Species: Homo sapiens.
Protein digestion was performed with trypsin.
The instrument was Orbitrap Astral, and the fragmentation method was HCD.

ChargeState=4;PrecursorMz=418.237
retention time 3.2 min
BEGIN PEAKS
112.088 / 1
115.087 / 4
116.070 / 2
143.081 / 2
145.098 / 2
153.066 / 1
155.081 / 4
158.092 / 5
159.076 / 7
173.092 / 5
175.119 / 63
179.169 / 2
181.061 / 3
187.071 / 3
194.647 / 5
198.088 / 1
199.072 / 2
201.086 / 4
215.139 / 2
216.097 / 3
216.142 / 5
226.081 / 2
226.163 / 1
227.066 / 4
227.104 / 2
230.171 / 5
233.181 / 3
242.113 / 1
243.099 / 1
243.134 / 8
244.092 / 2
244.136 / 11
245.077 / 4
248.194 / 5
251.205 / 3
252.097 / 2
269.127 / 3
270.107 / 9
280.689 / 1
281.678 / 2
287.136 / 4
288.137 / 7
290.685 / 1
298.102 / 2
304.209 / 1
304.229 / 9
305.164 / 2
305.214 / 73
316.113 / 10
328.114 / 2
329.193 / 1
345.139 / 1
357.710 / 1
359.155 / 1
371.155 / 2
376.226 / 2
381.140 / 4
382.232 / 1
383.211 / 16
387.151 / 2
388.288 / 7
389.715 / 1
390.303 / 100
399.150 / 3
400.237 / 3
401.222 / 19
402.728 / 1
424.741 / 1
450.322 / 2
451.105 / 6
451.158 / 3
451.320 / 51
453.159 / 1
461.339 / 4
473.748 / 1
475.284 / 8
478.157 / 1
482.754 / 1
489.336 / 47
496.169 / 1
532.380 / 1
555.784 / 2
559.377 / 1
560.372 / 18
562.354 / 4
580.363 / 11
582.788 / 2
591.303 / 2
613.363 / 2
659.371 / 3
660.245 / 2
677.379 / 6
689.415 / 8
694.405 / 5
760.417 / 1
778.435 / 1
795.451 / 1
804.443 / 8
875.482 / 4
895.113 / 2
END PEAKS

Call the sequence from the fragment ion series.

Neutral mass 1668.919 Da (precursor m/z 418.237, 4+).

y series | from C-terminus | start H2O + H+ (19.018):
y1 451.320: +432.302 = K(+304.21)
y2 580.363: +129.043 = E
y3 694.405: +114.042 = N
y4 795.451: +101.046 = T
From the last y ion to the intact peptide (MH+): 874.48 = residues left unassigned

b ladder from the N-terminus, baseline proton = 1.007:
b2 489.336: +488.329 = a gap, perhaps A + L/I, after taking off the terminal +304.21
b3 560.372: +71.036 = A
b4 689.415: +129.043 = E
b5 804.443: +115.028 = D
b6 875.482: +71.039 = A

Sequence with mass gaps: <488.329>AEDATNEK(+304.21).

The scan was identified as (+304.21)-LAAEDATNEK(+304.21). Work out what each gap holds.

488.329 = (+304.21)-LA (calculated 488.328)
Peptide mass: 1668.918 Da (calculated).

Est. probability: 99%
Ion assignments:
451.320	y1
226.163	y1^2+
580.363	y2
290.685	y2^2+
694.405	y3
795.451	y4
555.784	y7^2+
591.303	y8^2+
489.336	b2
560.372	b3
689.415	b4
804.443	b5
875.482	b6
562.354	y2-18
281.678	y2-18^2+
677.379	y3-17
389.715	y4-17^2+
424.741	y5-18^2+
482.754	y6-17^2+
582.788	y8-17^2+
390.303	a1
461.339	a2
532.380	a3
115.087	int(AA-28)
143.081	int(AA)
145.098	int(AT-28)
155.081	int(AT-18)
159.076	int(DA-28)
173.092	int(AT)
187.071	int(DA)
198.088	int(TN-18)
201.086	int(AE)
216.097	int(TN)
226.081	int(NE-18)
227.066	int(ED-18)
244.092	int(NE)
245.077	int(ED)
269.127	int(ATN-18)
287.136	int(ATN)
298.102	int(AED-18)
316.113	int(AED)
345.139	int(TNE)
387.151	int(AAED)
305.214	whole tag